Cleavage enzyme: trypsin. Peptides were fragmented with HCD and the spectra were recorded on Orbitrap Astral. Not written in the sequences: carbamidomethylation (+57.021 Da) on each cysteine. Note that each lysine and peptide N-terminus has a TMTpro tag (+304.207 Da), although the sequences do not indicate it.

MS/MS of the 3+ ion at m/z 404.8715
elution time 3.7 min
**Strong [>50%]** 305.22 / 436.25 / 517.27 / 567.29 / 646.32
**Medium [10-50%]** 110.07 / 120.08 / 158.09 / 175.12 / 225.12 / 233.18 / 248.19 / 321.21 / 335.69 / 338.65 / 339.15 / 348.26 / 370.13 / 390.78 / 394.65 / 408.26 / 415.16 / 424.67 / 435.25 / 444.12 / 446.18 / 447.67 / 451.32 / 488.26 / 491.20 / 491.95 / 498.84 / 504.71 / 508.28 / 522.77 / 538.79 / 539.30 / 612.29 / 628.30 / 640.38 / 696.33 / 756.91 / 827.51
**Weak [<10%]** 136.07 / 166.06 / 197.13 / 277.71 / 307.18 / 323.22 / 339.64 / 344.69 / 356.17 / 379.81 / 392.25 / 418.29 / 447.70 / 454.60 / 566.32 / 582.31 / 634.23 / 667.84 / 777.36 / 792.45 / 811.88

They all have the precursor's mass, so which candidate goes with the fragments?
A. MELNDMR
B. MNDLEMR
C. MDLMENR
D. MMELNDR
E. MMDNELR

Option: D; peptide: MMELNDR.

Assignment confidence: highly likely
Annotated peaks:
m/z 175.12: y1+ +R
m/z 517.27: y4+ +LND
m/z 646.32: y5+ +E
m/z 777.36: y6+ +M
m/z 436.25: b1+ +M
m/z 567.29: b2+ +M
m/z 696.33: b3+ +E
m/z 158.09: y1-NH3+
m/z 628.30: y5-H2O+
m/z 408.26: a1+
m/z 539.30: a2+
m/z 305.22: cleaved tag